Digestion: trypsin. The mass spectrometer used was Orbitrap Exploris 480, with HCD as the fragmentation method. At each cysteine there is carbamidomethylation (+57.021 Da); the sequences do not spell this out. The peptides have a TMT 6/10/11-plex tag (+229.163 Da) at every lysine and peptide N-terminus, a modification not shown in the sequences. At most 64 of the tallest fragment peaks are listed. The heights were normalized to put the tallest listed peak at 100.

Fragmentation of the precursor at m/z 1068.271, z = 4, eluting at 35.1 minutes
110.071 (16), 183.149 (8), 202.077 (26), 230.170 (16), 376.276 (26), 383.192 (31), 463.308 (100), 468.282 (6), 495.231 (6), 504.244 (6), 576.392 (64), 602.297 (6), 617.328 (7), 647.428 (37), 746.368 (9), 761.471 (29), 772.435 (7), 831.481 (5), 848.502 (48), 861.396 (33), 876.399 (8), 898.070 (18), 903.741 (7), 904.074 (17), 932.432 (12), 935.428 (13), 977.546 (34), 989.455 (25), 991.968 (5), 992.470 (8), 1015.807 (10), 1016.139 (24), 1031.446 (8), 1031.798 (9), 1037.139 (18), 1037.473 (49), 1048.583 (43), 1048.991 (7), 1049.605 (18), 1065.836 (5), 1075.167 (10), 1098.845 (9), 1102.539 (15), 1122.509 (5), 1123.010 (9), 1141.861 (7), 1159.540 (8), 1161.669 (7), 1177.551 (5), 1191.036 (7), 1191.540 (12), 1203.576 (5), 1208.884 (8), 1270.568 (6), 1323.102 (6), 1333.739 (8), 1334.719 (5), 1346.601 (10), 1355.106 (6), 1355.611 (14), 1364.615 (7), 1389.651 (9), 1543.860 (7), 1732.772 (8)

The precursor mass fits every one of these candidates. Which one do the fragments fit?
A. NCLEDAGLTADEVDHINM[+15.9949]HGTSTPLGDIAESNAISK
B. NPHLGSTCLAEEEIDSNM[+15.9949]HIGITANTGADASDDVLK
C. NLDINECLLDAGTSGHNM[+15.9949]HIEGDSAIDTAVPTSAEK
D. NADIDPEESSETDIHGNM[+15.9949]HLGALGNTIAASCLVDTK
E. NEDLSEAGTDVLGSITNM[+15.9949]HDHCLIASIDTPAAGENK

Answer: A

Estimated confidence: 99%
Annotated peaks: 110.071 [immonium H]; 230.170 [tag ion]; 376.276 [y1]; 383.192 [internal PLGD]; 463.308 [y2]; 504.244 [b2]; 576.392 [y3]; 617.328 [b3]; 647.428 [y4]; 746.368 [b4]; 761.471 [y5]; 772.435 [y13++]; 831.481 [y6-NH3]; 848.502 [y6]; 861.396 [b5]; 932.432 [b6]; 935.428 [b15++]; 977.546 [y7]; 989.455 [b7]; 991.968 [b16++]; 992.470 [b16++ isotope]; 1037.139 [b27+++]; 1037.473 [b27+++ isotope]; 1048.583 [y8]; 1048.991 [b17++]; 1102.539 [b8]; 1122.509 [b18++]; 1123.010 [b18++ isotope]; 1161.669 [y9]; 1191.036 [b19++]; 1191.540 [b19++ isotope]; 1355.106 [b23-H2O++]; 1355.611 [b23-NH3++]; 1389.651 [b11]; 1543.860 [y13]